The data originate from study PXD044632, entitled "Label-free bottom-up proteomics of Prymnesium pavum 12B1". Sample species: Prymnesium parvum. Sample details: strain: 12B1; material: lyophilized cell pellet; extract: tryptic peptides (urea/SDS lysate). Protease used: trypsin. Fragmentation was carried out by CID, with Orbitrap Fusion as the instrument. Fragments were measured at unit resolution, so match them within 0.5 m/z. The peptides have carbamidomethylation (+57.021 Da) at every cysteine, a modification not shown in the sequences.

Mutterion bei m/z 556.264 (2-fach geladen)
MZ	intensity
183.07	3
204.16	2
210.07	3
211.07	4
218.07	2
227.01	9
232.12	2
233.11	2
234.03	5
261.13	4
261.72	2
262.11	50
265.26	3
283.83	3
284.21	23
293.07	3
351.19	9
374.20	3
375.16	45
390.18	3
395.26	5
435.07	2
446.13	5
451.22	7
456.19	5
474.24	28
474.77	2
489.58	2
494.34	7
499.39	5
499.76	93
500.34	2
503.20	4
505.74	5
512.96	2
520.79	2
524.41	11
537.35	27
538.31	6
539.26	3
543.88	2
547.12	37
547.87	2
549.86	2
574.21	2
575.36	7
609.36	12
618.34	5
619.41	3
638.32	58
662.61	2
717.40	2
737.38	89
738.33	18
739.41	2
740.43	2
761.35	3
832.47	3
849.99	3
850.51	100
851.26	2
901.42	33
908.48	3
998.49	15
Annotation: y2 204.16, a2 234.03, b2 262.11, y3 351.19, b3 375.16, b4-H2O 456.19, b4 474.24, y8(2+) 505.74, y4 537.35, y4 13C 538.31, precursor-H2O(2+) 547.12, b5 575.36, y5 638.32, y6 737.38, y6 13C 738.33, b6 761.35, y7-H2O 832.47, y7 850.51, b7 908.48
Plausible peptides:
* TCIVTWM[Oxidation]GK | almost certain, 99%
Modified residues: oxidation on M7 | Chemical formula: C48H78N12O14S2 | Bonds covered: 7 of 8 | Protein match: fructose-bisphosphate aldolase (AB1Y20_017193, A0AB34IAX9) | Residues: 326-334 | Protein's organism: Prymnesium parvum